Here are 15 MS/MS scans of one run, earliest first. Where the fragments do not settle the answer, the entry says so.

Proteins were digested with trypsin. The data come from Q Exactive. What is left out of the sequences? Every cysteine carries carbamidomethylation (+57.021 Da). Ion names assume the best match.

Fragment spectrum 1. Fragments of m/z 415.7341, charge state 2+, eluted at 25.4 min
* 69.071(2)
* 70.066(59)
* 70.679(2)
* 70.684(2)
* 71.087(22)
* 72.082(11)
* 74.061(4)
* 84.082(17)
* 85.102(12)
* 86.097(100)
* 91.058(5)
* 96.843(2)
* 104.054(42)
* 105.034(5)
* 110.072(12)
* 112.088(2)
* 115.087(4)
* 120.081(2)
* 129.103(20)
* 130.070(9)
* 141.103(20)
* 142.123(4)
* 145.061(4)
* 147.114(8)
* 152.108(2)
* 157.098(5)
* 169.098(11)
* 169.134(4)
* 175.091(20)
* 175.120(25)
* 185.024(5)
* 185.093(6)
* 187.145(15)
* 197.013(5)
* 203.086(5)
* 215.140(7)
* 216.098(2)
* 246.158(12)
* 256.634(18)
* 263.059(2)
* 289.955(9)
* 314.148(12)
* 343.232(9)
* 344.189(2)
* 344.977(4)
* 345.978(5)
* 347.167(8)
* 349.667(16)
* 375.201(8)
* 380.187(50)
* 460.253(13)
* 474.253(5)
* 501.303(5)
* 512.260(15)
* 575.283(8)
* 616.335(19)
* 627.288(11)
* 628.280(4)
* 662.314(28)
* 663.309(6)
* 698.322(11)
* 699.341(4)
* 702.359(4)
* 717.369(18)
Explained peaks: 175.120 [y1], 246.158 [y2], 474.253 [y4], 702.359 [y6], 70.066 [imm(P)], 72.082 [imm(V)], 84.082 [imm(K-NH3)], 104.054 [imm(M)], 112.088 [imm(R-NH3)]
Interpretation: KVEPMAR
Reliability: 0.30
Close rivals: something unlisted 0.70

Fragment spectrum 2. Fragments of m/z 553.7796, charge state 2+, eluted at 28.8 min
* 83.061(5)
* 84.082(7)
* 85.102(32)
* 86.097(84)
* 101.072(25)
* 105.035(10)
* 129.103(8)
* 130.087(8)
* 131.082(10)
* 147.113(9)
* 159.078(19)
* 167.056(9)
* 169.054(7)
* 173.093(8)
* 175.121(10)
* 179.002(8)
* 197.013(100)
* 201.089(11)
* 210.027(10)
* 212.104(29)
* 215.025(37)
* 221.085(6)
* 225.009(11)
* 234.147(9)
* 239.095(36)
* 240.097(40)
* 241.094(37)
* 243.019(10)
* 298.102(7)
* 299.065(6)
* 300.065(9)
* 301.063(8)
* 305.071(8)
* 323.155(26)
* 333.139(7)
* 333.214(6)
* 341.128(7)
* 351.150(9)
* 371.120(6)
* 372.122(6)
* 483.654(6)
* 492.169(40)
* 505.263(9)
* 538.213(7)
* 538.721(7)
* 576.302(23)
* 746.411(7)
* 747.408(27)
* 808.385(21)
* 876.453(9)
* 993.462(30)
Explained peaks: 147.113 [y1], 505.263 [y4], 576.302 [y5], 808.385 [y7], 993.462 [y9], 129.103 [y1-H2O], 130.087 [y1-NH3], 84.082 [imm(K-NH3)], 86.097 [imm(L/I)], 101.072 [imm(Q)]
Interpretation: IGQTMAEQTK
Reliability: 0.85
Close rivals: something unlisted 0.15
Mods: none | Share of listed intensity explained: 25%

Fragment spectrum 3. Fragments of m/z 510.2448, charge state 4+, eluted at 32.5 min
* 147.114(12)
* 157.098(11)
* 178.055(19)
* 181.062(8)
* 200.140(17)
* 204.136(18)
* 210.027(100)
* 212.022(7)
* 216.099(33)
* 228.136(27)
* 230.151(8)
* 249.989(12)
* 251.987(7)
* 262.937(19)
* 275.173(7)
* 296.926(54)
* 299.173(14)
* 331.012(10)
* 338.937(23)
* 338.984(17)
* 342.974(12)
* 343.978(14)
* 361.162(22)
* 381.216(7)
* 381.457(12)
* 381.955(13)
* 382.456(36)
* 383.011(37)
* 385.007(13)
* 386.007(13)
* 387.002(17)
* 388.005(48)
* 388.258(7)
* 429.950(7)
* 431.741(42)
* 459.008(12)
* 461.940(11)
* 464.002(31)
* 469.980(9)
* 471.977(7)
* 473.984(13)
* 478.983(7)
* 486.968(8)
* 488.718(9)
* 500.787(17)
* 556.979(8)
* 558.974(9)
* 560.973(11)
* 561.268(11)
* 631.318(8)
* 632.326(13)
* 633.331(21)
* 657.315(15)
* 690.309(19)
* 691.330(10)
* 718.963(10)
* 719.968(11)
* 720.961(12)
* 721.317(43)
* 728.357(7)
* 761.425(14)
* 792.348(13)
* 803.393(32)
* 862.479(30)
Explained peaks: none
Interpretation: unassigned

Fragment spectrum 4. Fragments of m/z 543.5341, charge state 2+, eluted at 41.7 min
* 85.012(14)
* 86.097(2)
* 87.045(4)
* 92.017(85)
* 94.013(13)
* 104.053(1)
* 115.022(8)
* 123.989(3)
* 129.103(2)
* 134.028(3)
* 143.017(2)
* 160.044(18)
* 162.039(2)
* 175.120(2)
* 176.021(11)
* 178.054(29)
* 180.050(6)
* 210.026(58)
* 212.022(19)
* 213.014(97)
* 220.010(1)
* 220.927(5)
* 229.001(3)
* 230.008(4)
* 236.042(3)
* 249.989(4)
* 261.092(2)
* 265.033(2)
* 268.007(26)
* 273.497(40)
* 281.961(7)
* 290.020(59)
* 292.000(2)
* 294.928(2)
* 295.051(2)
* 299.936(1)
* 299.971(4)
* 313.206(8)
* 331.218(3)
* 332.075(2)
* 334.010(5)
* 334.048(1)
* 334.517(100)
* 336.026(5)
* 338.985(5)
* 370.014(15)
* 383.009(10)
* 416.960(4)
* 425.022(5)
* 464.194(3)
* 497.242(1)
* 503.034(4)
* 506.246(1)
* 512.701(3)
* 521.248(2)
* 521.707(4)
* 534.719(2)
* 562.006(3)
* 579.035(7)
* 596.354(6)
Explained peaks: none
Interpretation: unknown

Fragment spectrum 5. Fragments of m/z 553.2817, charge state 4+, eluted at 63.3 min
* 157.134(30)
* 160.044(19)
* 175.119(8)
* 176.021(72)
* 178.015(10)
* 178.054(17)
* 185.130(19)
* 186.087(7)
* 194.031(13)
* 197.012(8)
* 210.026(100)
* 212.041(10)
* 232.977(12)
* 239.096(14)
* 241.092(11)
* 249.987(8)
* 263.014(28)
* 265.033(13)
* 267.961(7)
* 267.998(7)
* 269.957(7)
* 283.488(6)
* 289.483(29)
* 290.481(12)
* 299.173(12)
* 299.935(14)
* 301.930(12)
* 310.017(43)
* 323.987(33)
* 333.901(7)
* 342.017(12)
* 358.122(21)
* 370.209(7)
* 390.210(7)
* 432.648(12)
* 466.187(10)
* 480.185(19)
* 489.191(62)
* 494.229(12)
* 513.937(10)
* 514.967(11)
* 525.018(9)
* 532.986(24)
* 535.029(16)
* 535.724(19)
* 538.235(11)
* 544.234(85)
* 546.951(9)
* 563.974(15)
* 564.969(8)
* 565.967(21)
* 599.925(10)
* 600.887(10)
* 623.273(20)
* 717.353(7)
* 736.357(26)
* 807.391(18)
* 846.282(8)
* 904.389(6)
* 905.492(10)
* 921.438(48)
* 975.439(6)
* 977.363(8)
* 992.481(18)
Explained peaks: none
Interpretation: no peptide assigned

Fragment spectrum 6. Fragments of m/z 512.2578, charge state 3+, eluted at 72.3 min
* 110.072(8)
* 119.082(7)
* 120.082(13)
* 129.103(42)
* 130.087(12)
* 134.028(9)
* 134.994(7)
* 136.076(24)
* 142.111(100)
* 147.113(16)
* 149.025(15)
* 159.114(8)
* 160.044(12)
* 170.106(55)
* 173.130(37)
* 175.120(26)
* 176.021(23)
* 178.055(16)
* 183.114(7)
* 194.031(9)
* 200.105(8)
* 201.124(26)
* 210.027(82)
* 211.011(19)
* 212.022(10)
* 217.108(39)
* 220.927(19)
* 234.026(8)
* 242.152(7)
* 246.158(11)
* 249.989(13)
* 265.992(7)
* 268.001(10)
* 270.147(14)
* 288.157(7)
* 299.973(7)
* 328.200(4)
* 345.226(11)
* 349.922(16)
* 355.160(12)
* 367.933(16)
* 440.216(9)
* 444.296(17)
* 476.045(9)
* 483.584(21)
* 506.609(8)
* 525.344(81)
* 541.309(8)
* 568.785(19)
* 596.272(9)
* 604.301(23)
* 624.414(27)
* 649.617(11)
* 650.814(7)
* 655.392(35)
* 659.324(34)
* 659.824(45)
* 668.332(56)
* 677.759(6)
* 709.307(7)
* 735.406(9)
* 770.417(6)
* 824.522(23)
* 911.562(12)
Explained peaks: none
Interpretation: unidentified

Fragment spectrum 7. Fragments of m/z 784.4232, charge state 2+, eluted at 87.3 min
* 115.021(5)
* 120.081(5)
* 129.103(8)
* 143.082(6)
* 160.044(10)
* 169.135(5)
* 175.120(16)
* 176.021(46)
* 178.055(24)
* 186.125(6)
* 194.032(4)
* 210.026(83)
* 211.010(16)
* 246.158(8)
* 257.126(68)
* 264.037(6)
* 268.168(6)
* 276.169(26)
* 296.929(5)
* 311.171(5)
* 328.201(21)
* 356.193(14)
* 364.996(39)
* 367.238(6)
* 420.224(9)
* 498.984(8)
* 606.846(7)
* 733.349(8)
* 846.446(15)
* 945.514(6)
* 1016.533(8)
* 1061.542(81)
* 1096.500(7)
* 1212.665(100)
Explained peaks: 175.120 [y1], 276.169 [y2], 733.349 [y7], 846.446 [y8], 945.514 [y9], 1016.533 [y10], 1212.665 [y12], 606.846 [y12++], 143.082 [b2], 257.126 [b3], 356.193 [b4], 328.201 [a4], 268.168 [PVA internal], 311.171 [NVP internal], 367.238 [VPVA internal]
Interpretation: AANVPVAVIGEVGDTR
Reliability: 0.98
Mods: none | Share of listed intensity explained: 45%

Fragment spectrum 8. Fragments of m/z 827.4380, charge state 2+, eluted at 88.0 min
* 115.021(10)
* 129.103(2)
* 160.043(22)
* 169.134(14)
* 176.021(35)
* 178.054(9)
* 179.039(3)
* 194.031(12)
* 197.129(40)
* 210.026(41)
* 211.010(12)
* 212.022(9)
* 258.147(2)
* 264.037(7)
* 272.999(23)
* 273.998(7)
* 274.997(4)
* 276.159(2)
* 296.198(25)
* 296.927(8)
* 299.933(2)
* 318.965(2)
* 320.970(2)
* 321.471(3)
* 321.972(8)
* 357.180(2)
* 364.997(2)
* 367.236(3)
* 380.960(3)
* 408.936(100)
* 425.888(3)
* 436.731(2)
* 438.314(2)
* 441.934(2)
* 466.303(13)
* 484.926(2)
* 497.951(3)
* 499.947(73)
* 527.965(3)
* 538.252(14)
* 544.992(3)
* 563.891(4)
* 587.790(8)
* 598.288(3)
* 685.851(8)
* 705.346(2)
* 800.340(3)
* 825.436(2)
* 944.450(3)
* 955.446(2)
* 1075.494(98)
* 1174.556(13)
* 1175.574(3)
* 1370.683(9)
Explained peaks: 276.159 [y2], 705.346 [y7], 1075.494 [y11], 538.252 [y11++], 1174.556 [y12], 587.790 [y12++], 1370.683 [y14], 685.851 [y14++], 129.103 [y1-H2O], 258.147 [y2-H2O], 296.198 [PVV internal], 357.180 [EGAV internal], 367.236 [GIPV internal]
Interpretation: LGIPVVPGSEGAVSDEK
Reliability: 0.80
Close rivals: something unlisted 0.20

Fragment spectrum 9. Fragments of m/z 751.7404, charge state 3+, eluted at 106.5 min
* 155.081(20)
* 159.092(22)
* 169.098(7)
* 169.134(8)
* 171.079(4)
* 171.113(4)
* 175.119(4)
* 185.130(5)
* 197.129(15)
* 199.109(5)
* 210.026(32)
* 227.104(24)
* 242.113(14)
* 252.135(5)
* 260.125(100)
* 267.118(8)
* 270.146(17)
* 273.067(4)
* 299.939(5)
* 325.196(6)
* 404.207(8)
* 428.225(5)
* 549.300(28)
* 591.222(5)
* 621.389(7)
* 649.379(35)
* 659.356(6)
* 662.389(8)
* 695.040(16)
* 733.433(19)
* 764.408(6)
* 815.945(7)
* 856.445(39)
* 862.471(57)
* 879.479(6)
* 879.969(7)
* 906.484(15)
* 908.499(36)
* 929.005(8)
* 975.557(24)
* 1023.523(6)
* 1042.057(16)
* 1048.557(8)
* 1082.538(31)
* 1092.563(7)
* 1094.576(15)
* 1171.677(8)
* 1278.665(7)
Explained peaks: 549.300 [y5], 662.389 [y6], 733.433 [y7], 862.471 [y8], 975.557 [y9], 1171.677 [y11], 856.445 [b8], 1082.538 [b10], 1278.665 [b12], 199.109 [b2-NH3], 252.135 [TPA-H2O internal], 270.146 [TPA internal]
Interpretation: KSELETPAPEPVIEAIPAAYK
Reliability: 0.90
Mods: none | Share of listed intensity explained: 33%

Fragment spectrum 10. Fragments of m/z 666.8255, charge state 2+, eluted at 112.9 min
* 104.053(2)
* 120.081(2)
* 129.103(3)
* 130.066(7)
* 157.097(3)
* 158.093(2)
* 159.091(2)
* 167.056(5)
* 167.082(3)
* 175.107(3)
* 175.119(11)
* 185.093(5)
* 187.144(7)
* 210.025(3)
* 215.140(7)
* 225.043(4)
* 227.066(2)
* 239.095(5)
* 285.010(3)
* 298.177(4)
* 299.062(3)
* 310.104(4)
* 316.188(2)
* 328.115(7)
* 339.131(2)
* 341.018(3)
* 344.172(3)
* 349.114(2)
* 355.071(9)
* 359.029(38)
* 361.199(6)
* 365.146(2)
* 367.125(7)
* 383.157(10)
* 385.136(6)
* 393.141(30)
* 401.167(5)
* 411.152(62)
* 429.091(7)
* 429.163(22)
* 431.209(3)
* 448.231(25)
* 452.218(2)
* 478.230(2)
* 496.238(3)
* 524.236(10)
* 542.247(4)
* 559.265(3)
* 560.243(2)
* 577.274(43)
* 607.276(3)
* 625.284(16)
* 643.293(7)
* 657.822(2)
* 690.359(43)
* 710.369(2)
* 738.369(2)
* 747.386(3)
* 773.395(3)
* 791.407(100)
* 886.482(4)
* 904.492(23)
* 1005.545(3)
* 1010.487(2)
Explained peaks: none
Interpretation: no reliable match

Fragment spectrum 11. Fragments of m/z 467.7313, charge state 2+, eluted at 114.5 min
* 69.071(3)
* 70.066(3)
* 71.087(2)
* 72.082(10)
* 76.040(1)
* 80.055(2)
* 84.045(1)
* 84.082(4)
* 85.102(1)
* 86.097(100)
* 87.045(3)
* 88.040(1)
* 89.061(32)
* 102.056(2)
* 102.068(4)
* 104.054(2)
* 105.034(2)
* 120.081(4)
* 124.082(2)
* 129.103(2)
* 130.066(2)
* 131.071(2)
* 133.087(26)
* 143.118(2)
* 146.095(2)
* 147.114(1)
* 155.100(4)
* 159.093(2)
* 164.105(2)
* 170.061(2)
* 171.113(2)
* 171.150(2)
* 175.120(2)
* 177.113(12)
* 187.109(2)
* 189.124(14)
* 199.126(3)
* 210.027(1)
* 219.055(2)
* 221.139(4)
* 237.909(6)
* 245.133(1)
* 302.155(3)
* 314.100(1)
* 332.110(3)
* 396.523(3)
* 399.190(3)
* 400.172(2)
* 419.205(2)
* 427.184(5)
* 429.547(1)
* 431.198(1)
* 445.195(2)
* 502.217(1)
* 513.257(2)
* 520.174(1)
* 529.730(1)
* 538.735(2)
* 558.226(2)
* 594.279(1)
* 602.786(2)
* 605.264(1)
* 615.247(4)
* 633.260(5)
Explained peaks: 76.040 [y1], 189.124 [y2], 332.110 [b3], 445.195 [b4], 633.260 [b6], 171.113 [y2-H2O], 314.100 [b3-H2O], 427.184 [b4-H2O], 558.226 [b5-H2O], 615.247 [b6-H2O], 102.056 [a1], 605.264 [a6], 245.133 [IM internal], 302.155 [IMG internal], 84.045 [imm(E-H2O)], 86.097 [imm(L/I)], 88.040 [imm(D)], 104.054 [imm(M)]
Interpretation: ESDIMGIIG
Reliability: 0.80
Close rivals: something unlisted 0.20

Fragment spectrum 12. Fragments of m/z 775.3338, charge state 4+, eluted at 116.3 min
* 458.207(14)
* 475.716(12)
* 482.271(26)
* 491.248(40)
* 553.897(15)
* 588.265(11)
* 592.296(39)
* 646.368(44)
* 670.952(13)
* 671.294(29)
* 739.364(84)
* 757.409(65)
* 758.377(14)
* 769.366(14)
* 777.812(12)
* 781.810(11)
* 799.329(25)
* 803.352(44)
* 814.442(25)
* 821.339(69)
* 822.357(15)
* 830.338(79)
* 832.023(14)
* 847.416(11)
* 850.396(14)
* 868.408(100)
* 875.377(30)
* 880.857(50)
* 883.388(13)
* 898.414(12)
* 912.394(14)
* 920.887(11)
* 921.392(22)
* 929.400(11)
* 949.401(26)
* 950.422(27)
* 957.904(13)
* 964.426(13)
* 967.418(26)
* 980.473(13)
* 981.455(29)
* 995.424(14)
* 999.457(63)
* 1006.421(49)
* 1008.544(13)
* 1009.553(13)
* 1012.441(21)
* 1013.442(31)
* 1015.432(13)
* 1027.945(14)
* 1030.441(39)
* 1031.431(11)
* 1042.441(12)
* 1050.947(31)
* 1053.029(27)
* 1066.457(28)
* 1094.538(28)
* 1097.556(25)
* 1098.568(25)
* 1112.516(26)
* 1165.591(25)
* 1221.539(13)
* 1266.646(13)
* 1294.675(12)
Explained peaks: none
Interpretation: none found

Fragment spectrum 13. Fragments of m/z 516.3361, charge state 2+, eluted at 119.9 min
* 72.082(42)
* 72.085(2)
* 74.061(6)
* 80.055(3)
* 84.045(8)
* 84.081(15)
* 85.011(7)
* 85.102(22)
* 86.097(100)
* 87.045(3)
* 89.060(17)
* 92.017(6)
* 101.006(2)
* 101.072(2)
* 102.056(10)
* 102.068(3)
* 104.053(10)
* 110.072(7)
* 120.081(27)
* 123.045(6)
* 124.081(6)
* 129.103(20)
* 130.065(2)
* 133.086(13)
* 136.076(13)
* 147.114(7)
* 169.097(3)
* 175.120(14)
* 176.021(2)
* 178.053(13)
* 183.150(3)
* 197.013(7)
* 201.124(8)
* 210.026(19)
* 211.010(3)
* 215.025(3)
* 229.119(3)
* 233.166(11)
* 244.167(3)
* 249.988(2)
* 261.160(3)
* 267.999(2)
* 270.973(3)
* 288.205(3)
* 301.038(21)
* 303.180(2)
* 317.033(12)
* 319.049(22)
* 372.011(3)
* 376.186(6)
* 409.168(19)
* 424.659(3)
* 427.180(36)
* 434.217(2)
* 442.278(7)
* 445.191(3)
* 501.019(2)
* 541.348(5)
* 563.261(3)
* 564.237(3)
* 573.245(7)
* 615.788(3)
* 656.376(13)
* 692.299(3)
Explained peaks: none
Interpretation: unidentified

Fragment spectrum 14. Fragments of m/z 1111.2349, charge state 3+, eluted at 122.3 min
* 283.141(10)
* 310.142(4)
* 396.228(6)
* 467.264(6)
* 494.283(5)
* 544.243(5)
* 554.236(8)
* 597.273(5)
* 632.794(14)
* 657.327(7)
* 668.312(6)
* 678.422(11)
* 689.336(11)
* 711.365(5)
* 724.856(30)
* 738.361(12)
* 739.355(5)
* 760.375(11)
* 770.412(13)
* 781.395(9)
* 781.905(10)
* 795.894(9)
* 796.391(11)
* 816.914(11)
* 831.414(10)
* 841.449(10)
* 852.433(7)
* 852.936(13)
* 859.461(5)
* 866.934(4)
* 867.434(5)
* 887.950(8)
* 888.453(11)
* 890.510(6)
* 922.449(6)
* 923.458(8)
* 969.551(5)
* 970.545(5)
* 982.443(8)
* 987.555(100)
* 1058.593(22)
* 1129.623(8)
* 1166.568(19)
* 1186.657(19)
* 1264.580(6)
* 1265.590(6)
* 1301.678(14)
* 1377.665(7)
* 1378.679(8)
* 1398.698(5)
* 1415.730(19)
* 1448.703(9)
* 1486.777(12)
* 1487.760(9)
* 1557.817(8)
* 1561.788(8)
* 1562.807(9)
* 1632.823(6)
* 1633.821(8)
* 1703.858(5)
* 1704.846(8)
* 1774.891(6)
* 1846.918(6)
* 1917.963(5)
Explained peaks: none
Interpretation: unknown

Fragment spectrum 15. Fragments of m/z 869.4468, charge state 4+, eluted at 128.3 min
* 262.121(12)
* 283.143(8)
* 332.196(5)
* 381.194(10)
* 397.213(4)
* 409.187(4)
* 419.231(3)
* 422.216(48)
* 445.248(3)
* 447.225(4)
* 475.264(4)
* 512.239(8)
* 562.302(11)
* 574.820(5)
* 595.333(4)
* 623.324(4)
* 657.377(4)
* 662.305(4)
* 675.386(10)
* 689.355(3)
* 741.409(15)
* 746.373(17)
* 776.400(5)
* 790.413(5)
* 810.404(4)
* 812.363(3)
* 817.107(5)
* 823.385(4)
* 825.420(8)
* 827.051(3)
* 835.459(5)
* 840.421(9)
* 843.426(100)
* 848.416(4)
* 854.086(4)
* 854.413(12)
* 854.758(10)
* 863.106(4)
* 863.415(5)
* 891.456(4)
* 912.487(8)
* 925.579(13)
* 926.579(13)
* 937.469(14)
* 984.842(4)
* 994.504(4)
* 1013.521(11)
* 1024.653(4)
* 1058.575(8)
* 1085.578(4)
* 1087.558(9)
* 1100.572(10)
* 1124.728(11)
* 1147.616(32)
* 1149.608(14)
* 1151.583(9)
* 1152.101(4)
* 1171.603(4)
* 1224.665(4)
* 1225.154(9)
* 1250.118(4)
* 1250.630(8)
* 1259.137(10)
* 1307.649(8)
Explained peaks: none
Interpretation: unassigned